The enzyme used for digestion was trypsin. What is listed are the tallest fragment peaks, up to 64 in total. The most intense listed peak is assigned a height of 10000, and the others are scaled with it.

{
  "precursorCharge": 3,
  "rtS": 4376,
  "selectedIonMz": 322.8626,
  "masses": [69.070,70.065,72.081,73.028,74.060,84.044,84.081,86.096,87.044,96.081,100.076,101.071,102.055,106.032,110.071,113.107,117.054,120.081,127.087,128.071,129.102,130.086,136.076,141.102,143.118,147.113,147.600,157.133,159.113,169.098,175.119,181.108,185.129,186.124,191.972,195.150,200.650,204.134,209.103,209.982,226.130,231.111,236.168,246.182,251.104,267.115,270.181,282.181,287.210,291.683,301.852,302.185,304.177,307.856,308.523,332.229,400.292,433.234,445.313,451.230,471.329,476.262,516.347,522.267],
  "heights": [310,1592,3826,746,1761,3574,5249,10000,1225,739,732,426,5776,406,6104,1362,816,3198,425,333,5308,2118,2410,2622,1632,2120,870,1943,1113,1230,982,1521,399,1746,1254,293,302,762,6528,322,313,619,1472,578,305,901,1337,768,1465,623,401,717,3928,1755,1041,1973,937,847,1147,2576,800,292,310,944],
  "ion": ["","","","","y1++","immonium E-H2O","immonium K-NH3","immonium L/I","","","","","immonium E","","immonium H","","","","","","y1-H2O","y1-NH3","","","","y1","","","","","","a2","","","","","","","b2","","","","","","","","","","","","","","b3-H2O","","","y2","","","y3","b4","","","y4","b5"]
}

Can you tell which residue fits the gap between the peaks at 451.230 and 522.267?
Delta = 71.037; match: alanine (A) (residue mass 71.037).

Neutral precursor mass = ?
965.566 Da, which is the difference m/z − 1.00728 multiplied by 3.

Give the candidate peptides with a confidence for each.
HALEALK(+57.02)K, probability 90%

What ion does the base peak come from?
m/z 86.096: immonium L/I, the immonium ion of leucine or isoleucine.